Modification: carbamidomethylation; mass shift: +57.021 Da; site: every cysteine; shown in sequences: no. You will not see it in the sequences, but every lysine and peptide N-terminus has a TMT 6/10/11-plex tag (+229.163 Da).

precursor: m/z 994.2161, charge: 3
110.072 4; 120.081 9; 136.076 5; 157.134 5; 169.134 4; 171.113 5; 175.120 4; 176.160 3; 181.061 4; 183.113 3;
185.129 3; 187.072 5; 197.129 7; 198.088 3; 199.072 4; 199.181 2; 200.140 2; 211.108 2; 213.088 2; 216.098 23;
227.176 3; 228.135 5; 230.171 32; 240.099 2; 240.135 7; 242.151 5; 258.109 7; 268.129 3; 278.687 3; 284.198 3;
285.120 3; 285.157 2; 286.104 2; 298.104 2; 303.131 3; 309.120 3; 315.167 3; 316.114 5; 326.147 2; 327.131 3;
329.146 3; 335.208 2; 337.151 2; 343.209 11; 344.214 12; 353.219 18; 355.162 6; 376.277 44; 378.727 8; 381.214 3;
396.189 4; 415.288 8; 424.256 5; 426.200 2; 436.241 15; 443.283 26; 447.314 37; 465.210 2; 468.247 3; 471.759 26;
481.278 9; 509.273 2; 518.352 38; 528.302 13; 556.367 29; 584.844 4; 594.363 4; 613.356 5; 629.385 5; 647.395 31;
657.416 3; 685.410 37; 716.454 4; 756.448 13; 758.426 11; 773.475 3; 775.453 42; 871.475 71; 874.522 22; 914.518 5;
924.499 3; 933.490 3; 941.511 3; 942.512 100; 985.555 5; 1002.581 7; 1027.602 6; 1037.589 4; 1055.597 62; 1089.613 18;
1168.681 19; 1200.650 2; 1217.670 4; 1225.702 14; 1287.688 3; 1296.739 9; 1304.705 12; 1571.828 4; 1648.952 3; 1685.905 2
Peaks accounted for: 942.512 -> b7 | 871.475 -> b6 | 1055.597 -> b8 | 376.277 -> y1 | 775.453 -> y5 | 518.352 -> y3 | 685.410 -> b4 | 447.314 -> y2 | 230.171 -> cleaved tag | 647.395 -> y4 | 556.367 -> b3 | 443.283 -> b2 | 216.098 -> int SQ | 874.522 -> y6 | 1168.681 -> b9 | 1089.613 -> y8 | 1225.702 -> b10 | 756.448 -> b5 | 344.214 -> b1 | 1304.705 -> y10 | 758.426 -> y5-NH3 | 1296.739 -> b11 | 415.288 -> a2 | 1002.581 -> y7 | 258.109 -> int QE | 1027.602 -> a8 | 355.162 -> int D[Dehydrated]GIS | 171.113 -> int LG | 629.385 -> y4-H2O | 187.072 -> int AD | 985.555 -> y7-NH3 | 228.135 -> int QV | 157.134 -> int AL-CO | 242.151 -> int LGA | 316.114 -> int EAD | 914.518 -> a7 | 1217.670 -> y9 | 1037.589 -> b8-H2O | 1571.828 -> y13 | 268.129 -> int ID[Dehydrated]G | 285.120 -> int SQS-H2O | 303.131 -> int SQS | 284.198 -> int LLG | 315.167 -> int SQV | 198.088 -> int SQ-H2O | 183.113 -> int ID[Dehydrated]-CO | 381.214 -> int ID[Dehydrated]GI | 329.146 -> int QEA | 924.499 -> b7-H2O | 657.416 -> a4 | 227.176 -> int LL | 185.129 -> int AL | 1287.688 -> y10-NH3 | 298.104 -> int EAD-H2O | 1200.650 -> y9-NH3 | 240.099 -> int QE-H2O | 211.108 -> int ID[Dehydrated] | 199.181 -> int LL-CO | 200.140 -> int QV-CO
Plausible peptides:
1. NVLEADALLGAID[Dehydrated]GISQSQVQEAAK 0.85
Modified residues: dehydration on D13
Formula: C124[13C]8H220N32[15N]2O43
Precursor error: -0.6 ppm
Bonds covered: 22 of 24
Protein match: AT02348p (UQCR-C2, Q9VV75)
Position in protein: 391-415
Neutral mass: 2979.626 Da
Residues the ladder does not order: D13-I15

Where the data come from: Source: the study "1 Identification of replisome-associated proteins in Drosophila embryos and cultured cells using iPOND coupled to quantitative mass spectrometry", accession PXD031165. The sample is from Drosophila melanogaster. Recorded for this sample: extract: iPOND streptavidin pull-down of EdU-labelled nascent chromatin; multiplexed conditions: EdU pulse and thymidine chase replicates. The proteins had been digested by trypsin. The fragments were produced by HCD.